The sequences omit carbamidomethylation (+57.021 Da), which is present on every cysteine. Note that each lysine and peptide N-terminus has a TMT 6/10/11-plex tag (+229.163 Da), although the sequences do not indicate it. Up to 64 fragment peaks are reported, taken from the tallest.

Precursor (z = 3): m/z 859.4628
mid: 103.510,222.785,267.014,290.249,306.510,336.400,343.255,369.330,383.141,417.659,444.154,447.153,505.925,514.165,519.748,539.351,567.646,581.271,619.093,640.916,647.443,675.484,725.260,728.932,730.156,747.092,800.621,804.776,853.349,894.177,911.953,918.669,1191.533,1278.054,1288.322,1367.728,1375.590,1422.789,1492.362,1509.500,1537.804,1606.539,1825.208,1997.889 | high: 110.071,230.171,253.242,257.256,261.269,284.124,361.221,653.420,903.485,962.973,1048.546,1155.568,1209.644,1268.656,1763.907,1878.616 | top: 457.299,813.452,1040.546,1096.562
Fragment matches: 110.071: immonium H, 230.171: tag ion, 284.124: internal-PAD, 343.255: b1, 361.221: y3, 444.154: internal-CPAD, 457.299: b2, 653.420: b4, 813.452: b5, 903.485: y8, 1040.546: y9, 1096.562: b8, 1155.568: y10, 1209.644: b9, 1268.656: y11, 1367.728: y12, 1763.907: y16
Best hit: INPVCPADLVIDHSIQVDVSR 99%
Formula: C109[13C]4H187N30[15N]O35S | Calculated monoisotopic mass: 2575.3631 Da | Precursor mass error: +1.3 ppm | Matched intensity: 44% | Cleavages seen: 11 of 20 | Protein match: Aconitate hydratase (MGAL_10B028179, A0A8B6GTU2) | Location: 118-138 | Neutral mass: 2575.367 Da | Order taken from the database: P3-V4, P6-D8, S14-D18, V19-R21

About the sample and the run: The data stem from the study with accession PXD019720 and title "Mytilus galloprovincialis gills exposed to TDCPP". The biological source of the sample is Mytilus galloprovincialis. The peptides result from digestion with trypsin. Instrument used: LTQ Orbitrap Elite.